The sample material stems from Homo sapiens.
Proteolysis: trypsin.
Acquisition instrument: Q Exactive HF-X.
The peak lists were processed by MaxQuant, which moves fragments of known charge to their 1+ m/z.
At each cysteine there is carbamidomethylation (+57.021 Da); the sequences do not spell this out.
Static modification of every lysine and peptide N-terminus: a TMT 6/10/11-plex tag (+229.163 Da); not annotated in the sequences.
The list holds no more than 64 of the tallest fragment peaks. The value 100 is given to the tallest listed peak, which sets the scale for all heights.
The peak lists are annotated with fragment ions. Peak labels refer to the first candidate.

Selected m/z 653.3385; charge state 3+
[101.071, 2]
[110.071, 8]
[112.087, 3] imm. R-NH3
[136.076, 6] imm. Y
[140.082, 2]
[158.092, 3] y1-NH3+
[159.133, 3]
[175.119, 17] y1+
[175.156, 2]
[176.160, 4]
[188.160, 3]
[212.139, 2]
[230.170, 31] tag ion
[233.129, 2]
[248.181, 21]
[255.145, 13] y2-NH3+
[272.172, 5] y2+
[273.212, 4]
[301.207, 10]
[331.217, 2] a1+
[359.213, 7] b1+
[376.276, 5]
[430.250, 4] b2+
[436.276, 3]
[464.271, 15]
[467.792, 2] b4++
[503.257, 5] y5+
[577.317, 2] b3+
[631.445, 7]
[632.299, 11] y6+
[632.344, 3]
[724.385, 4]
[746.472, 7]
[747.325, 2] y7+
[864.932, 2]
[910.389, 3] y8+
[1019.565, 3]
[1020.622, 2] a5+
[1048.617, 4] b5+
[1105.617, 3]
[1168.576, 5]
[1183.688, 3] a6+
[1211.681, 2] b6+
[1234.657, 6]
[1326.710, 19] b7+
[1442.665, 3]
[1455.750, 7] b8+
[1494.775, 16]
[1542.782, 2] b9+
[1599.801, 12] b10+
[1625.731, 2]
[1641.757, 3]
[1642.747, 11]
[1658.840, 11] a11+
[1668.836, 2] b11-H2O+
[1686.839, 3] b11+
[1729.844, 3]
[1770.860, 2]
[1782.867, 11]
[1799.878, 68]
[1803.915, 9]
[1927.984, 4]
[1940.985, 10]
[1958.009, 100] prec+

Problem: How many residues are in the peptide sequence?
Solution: It contains 13 residues.

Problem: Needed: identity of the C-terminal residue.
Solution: Arginine (R).

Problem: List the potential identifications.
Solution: EAFKNYDESGSPR 99%

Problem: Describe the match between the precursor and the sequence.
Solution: Taking 653.3388 as the calculated m/z, the error equals -0.5 ppm.